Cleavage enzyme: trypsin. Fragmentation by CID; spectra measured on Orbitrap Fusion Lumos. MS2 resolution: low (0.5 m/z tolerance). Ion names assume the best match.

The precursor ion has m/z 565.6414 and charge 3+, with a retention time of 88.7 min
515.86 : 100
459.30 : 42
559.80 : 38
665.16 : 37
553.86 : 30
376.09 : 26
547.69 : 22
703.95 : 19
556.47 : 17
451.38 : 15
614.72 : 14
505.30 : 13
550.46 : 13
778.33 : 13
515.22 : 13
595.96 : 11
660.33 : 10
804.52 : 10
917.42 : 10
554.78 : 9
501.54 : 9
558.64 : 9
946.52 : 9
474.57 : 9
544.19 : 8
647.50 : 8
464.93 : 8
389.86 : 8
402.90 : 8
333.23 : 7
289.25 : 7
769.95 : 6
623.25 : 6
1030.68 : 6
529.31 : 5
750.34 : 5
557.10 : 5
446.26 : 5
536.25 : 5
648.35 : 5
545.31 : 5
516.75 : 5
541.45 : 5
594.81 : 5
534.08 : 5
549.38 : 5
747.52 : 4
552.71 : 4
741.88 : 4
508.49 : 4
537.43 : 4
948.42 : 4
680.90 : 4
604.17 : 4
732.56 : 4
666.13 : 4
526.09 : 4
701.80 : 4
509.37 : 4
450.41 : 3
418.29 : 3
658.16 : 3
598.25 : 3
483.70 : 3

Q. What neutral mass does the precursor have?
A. From (m/z − 1.00728) × 3 we get 1693.902 Da.

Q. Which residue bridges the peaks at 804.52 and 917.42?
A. They sit 112.90 apart, and that matches leucine or isoleucine (L/I) (residue mass 113.08).

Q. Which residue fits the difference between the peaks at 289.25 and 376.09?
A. The interval measures 86.84 and matches serine (S), residue mass 87.03.

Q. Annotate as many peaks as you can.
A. 515.86 (b7^2); 459.30 (b6^2); 559.80 (parent-H2O^3); 665.16 (y5); 376.09 (y3); 703.95 (b10^2); 505.30 (y4 or a2); 778.33 (y6); 515.22 (b2-H2O); 595.96 (b8^2); 660.33 (b9^2); 804.52 (b5); 917.42 (b6); 474.57 (y8^2); 389.86 (y6^2); 289.25 (y2); 1030.68 (b7); 446.26 (y7^2); 747.52 (b4); 948.42 (y8); 666.13 (y5+i); 418.29 (b1)

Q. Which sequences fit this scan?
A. {"(tmtpro)-IDTLGLLC(cam)ESNR": "almost certain, 99%"}

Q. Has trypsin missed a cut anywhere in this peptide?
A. It has none.

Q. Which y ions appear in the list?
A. y2, y3, y5, y6, y7 and y8.

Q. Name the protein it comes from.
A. tRNA (32-2'-O)-methyltransferase regulator THADA (THADA, Q6YHU6), residues 639 to 650.